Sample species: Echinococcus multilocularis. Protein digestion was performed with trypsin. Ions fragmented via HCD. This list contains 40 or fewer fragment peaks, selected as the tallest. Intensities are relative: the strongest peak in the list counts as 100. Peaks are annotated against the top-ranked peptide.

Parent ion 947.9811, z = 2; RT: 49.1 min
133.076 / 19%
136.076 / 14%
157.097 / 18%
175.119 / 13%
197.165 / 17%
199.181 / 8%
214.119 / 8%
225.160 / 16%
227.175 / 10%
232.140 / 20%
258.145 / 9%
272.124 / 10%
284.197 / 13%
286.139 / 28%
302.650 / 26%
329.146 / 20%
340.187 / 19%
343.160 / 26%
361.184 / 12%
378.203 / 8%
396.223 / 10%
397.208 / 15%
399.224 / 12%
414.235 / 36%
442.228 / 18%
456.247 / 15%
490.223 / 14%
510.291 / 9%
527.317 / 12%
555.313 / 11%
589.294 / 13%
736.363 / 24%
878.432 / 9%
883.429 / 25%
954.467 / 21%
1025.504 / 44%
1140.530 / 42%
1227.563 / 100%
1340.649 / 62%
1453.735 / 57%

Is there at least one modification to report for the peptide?
No modifications to list.

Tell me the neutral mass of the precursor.
With 1.00728 as the proton mass, (m/z − 1.00728) × 2 = 1893.948 Da.

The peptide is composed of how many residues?
18 residues in total.

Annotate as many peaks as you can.
175.119 [y1] | 232.140 [y2] | 361.184 [y3] | 490.223 [y4] | 589.294 [y5] | 736.363 [y6] | 883.429 [y7] | 954.467 [y8] | 1025.504 [y9] | 1140.530 [y10] | 1227.563 [y11] | 1340.649 [y12] | 1453.735 [y13] | 157.097 [b2] | 272.124 [b3] | 329.146 [b4] | 442.228 [b5] | 555.313 [b6] | 414.235 [a5] | 527.317 [a6] | 199.181 [int IL-CO] | 227.175 [int IL] | 284.197 [int GIL] | 286.139 [int DGI] | 399.224 [int DGIL]

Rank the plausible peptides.
GVDGILLSDAAFFVEEGR
How sure: high, 99%
Next best: nothing close